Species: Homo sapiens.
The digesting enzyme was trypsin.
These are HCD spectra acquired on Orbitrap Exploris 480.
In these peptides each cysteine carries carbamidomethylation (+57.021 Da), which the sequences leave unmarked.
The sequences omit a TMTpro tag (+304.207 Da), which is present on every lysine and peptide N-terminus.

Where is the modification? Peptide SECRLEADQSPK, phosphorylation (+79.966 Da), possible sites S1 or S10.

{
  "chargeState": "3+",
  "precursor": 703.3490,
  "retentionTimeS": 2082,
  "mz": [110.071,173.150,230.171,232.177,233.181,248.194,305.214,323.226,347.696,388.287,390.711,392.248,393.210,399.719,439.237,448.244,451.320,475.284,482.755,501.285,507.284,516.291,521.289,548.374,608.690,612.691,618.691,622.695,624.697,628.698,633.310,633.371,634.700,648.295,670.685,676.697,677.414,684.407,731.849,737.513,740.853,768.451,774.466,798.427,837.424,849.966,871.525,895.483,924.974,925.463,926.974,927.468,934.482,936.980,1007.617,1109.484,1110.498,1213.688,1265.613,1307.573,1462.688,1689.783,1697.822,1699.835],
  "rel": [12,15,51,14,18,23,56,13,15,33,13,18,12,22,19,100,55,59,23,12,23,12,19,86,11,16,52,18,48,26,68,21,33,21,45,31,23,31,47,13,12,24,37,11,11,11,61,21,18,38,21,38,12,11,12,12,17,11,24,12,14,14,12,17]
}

Checked against b2 at 521.289, b8^2+ at 633.310 and b8 at 1265.613: S10 fits, no fit for S1. site: S10 | peptide: SECRLEADQS[Phospho]PK.

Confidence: very high
Peak labels:
y1 451.320
y2 548.374
b1 392.248
b2 521.289
b4 837.424
b8 1265.613
b8^2+ 633.310
b10-H3PO4 1462.688
b10-H3PO4^2+ 731.849
precursor-H3PO4^3+ 670.685
cleaved tag 305.214